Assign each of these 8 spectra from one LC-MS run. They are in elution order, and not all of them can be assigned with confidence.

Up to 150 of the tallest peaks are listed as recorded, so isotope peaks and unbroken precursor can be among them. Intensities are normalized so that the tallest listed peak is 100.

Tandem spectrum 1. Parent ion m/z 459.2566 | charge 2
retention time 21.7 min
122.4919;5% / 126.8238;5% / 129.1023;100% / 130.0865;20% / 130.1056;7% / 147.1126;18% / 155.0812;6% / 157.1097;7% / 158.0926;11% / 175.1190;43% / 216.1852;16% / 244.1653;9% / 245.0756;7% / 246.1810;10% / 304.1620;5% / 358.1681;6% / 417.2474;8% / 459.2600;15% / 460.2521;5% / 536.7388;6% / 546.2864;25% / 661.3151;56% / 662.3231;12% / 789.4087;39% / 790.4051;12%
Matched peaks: {"157.1097": "y1-H2O", "158.0926": "y1-NH3", "175.1190": "y1", "245.0756": "internal DE", "304.1620": "y2", "417.2474": "y3", "459.2600": "precursor^2+", "546.2864": "y4", "661.3151": "y5", "662.3231": "y5 iso1", "789.4087": "y6", "790.4051": "y6 iso1"}
Peptide matches:
#1 KKDELER	0.99
Chemical formula: C38H68N12O14
Mass error: +0.9 ppm

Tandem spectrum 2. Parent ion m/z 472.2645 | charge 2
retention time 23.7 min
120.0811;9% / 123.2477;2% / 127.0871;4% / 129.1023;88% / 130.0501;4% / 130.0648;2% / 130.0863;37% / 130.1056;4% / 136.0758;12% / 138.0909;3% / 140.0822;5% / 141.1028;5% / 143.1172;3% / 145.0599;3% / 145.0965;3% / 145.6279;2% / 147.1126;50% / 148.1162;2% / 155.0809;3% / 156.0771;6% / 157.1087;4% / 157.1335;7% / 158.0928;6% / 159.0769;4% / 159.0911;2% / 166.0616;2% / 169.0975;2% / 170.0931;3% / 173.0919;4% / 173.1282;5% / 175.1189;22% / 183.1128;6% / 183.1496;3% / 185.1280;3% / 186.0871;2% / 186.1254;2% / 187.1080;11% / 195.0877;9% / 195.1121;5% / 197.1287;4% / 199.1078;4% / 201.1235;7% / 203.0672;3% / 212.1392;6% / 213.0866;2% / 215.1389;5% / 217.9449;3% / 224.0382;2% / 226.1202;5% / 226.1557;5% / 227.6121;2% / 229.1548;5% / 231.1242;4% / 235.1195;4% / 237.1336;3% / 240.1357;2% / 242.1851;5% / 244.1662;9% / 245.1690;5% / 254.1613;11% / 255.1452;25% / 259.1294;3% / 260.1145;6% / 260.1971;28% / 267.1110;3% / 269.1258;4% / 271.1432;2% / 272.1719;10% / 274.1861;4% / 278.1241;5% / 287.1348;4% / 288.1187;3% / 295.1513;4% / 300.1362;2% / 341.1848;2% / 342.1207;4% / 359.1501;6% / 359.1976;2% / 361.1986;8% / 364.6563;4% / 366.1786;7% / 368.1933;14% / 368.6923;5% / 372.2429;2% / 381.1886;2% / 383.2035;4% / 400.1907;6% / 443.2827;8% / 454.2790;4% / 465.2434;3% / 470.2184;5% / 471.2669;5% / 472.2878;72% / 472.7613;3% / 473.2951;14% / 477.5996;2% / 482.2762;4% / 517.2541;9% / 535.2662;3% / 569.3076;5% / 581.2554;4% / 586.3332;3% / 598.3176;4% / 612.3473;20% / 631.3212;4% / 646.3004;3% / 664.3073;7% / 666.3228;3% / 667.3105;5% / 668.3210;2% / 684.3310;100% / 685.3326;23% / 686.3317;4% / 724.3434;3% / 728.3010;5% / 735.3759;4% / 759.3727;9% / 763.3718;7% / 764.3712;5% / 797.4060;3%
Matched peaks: {"129.1023": "y1-H2O", "130.0863": "y1-NH3", "147.1126": "y1", "148.1162": "y1 iso1", "237.1336": "b2-NH3", "242.1851": "y2-H2O", "254.1613": "b2", "260.1971": "y2", "366.1786": "b3-NH3", "383.2035": "b3", "454.2790": "a4", "465.2434": "b4-NH3", "482.2762": "b4", "569.3076": "b5", "666.3228": "b6-H2O", "667.3105": "b6-NH3", "684.3310": "b6", "685.3326": "b6 iso1", "686.3317": "b6 iso2"}
Peptide matches:
#1 PREVSDIK	0.85
Chemical formula: C40H70N12O14
Mass error: +1.1 ppm

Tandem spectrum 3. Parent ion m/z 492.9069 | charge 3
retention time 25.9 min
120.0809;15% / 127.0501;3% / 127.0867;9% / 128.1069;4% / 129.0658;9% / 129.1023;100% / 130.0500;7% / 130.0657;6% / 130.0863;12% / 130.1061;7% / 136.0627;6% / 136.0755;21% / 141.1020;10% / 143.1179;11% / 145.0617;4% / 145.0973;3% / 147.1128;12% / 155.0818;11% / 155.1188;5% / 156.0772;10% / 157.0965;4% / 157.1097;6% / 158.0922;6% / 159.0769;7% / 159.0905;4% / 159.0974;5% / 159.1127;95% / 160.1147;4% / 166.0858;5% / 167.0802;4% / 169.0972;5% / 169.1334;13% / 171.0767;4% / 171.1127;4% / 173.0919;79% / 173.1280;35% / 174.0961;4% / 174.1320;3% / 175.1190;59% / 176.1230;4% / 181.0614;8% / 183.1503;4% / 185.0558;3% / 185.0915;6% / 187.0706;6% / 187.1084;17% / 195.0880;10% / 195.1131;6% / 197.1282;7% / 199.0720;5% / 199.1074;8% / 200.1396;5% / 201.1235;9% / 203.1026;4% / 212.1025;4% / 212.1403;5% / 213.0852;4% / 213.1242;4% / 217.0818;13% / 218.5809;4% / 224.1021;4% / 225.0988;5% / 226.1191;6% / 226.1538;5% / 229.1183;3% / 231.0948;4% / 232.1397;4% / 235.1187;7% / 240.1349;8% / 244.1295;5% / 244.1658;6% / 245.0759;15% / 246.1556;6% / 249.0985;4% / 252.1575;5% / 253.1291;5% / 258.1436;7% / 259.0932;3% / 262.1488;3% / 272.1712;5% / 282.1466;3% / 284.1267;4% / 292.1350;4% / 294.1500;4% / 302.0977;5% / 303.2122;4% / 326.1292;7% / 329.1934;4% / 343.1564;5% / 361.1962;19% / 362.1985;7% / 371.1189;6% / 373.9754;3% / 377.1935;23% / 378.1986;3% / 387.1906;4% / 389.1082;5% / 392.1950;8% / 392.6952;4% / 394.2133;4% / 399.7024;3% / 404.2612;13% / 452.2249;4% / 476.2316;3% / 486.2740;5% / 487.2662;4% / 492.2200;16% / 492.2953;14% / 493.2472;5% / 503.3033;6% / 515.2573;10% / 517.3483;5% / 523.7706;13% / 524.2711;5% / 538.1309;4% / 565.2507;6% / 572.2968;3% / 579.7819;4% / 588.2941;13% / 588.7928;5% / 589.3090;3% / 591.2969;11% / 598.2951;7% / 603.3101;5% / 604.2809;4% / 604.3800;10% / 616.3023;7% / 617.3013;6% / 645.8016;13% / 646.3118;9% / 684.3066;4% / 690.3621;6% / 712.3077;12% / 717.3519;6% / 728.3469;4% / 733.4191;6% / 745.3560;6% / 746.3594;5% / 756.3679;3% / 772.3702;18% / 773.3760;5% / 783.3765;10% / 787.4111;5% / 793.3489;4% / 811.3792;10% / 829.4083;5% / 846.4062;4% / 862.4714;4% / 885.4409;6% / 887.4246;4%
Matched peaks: none
Peptide matches: not identified

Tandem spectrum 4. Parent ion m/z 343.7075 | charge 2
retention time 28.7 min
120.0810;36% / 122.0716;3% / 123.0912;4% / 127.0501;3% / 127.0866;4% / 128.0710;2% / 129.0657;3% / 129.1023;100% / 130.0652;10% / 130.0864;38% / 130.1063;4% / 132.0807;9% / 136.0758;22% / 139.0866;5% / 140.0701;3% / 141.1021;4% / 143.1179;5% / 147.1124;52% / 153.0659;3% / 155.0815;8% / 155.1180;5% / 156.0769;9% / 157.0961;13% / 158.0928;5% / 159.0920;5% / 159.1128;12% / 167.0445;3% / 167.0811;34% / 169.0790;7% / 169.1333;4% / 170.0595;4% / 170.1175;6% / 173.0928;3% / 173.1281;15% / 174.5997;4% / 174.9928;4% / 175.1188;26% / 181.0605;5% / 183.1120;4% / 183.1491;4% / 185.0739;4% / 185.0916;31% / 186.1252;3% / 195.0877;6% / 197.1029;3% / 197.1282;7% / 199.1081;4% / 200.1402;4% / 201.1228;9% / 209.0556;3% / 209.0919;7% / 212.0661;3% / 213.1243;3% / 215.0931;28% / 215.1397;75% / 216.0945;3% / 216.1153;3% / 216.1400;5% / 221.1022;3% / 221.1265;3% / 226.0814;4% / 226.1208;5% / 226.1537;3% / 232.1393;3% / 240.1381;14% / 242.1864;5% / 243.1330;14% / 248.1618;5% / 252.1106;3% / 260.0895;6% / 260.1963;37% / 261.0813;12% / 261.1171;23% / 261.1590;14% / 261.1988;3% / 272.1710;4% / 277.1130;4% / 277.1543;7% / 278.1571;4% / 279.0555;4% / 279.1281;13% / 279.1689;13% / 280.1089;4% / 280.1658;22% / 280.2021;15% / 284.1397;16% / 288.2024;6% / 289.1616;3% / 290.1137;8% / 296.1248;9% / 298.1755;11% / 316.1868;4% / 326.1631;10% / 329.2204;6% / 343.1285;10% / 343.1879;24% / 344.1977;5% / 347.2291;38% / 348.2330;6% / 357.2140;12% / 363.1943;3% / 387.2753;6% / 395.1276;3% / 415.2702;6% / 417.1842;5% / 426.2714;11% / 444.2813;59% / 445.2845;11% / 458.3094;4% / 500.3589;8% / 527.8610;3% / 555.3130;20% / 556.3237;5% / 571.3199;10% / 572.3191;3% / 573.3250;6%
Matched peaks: none
Peptide matches: not identified

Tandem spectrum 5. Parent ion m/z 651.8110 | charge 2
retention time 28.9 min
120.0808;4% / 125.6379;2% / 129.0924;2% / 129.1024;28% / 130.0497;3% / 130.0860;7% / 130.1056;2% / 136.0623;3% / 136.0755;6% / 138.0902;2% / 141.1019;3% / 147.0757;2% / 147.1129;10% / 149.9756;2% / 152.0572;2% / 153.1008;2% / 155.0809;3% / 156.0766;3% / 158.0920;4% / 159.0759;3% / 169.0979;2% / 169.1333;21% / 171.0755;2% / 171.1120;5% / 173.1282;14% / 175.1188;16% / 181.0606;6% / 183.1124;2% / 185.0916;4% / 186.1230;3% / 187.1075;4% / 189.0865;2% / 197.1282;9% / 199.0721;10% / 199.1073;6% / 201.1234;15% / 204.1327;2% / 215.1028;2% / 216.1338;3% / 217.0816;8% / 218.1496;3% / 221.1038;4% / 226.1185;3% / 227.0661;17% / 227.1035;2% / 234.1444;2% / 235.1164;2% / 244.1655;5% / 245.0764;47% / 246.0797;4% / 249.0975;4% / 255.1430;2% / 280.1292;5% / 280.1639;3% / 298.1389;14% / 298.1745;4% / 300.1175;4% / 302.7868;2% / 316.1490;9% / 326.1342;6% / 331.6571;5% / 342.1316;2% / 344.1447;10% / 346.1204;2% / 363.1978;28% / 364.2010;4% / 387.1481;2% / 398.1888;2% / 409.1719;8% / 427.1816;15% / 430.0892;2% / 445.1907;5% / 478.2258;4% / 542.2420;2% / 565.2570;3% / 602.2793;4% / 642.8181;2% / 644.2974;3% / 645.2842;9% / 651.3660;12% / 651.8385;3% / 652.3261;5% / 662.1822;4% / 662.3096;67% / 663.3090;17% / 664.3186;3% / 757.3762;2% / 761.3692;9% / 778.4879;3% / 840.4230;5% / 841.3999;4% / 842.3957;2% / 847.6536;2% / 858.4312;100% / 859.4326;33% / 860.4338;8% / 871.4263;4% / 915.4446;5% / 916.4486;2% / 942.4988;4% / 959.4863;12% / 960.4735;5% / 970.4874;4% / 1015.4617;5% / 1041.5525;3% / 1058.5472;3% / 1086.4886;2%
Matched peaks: none
Peptide matches: unknown

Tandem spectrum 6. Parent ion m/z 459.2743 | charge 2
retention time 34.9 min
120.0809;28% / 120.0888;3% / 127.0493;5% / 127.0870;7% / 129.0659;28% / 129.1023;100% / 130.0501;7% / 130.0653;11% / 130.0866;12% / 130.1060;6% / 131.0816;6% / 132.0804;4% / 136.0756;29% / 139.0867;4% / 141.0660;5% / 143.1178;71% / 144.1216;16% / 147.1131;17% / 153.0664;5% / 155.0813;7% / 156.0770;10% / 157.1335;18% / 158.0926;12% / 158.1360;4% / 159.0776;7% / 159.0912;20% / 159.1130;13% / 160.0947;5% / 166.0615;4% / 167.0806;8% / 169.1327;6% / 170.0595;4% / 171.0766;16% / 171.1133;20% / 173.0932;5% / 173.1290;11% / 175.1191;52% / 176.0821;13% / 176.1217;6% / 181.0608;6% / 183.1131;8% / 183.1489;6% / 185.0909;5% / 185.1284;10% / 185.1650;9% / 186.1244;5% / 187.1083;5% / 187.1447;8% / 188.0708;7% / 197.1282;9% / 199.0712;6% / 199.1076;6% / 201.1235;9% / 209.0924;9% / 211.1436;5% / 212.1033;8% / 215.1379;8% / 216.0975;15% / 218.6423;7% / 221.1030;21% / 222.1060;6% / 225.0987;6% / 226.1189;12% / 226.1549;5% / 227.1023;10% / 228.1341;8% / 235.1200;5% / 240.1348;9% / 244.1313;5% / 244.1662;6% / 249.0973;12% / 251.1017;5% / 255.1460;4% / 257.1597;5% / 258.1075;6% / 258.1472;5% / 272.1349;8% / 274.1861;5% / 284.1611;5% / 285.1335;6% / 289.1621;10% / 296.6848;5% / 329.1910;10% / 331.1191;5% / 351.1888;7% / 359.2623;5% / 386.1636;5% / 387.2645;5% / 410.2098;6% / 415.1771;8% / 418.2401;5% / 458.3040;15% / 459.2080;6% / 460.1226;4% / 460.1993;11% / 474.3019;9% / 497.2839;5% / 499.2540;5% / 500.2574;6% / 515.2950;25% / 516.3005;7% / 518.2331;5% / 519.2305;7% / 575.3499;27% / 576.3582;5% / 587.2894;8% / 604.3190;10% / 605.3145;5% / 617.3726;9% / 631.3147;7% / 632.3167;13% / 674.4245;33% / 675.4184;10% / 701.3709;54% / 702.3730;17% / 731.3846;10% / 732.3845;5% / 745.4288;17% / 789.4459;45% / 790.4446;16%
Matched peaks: none
Peptide matches: not identified

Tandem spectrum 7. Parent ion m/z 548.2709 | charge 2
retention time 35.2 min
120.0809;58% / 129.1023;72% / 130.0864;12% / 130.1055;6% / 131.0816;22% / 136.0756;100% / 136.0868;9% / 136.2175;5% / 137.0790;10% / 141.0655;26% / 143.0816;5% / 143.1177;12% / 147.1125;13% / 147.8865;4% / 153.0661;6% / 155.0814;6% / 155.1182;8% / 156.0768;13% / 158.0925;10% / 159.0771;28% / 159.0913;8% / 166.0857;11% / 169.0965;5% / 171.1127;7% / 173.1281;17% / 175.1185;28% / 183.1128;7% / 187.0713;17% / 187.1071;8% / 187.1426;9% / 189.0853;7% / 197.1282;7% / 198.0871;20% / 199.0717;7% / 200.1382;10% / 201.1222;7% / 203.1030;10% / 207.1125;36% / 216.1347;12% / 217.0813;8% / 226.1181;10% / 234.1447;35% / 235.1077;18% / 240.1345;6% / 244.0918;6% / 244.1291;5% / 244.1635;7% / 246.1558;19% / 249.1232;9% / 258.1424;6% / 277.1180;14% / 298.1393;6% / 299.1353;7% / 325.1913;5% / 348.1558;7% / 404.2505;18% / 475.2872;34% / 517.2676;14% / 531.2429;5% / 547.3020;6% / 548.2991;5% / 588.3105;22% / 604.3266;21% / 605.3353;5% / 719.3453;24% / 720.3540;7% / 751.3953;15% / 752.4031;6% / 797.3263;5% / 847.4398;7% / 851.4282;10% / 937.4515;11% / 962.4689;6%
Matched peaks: none
Peptide matches: none found

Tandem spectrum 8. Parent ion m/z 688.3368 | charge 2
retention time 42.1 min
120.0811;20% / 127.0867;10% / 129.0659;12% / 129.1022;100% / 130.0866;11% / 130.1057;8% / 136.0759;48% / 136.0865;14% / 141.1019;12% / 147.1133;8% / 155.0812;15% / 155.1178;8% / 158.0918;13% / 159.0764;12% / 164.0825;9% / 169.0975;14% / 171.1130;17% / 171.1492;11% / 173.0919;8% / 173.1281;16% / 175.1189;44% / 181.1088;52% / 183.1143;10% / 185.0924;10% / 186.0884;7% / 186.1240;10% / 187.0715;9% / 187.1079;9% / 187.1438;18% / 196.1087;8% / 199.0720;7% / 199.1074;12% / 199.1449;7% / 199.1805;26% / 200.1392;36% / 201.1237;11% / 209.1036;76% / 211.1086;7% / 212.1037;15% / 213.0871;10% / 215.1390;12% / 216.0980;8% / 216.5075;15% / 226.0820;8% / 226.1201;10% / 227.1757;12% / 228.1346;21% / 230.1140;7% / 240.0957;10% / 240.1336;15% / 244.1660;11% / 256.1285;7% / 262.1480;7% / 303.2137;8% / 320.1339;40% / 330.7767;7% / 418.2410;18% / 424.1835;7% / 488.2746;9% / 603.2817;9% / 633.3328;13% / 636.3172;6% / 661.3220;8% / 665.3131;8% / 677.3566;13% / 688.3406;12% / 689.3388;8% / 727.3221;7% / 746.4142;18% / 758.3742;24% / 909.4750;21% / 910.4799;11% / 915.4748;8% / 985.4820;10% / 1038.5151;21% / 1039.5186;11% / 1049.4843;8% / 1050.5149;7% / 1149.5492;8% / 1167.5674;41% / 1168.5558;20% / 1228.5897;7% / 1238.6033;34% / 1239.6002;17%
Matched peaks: {"136.0759": "imm(Y)", "158.0918": "y1-NH3", "175.1189": "y1", "181.1088": "a2", "209.1036": "b2", "320.1339": "b3-H2O", "633.3328": "y6", "746.4142": "y7", "909.4750": "y8", "910.4799": "y8 iso1", "1038.5151": "y9", "1039.5186": "y9 iso1", "1149.5492": "y10-H2O", "1167.5674": "y10", "1238.6033": "y11", "1239.6002": "y11 iso1"}
Peptide matches:
#1 HAEEYLSNVTGR	0.95
Chemical formula: C58H90N18O21
Mass error: +4.5 ppm

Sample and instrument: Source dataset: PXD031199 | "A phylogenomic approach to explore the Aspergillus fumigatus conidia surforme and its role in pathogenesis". Trypsin shaving of the conidial surface of four Aspergillus species (A. fumigatus, A. fischeri, A. oerlinghausenensis, A. lentulus) in resting and swollen (4 h germinated) conidia. The aim is to find surface proteins unique to A. fumigatus. Three biological replicates per species. Sample details: material: conidial surface peptides (trypsin shaving); medium: potato dextrose agar. Peptides were produced with trypsin as the protease. MS used: Q Exactive HF.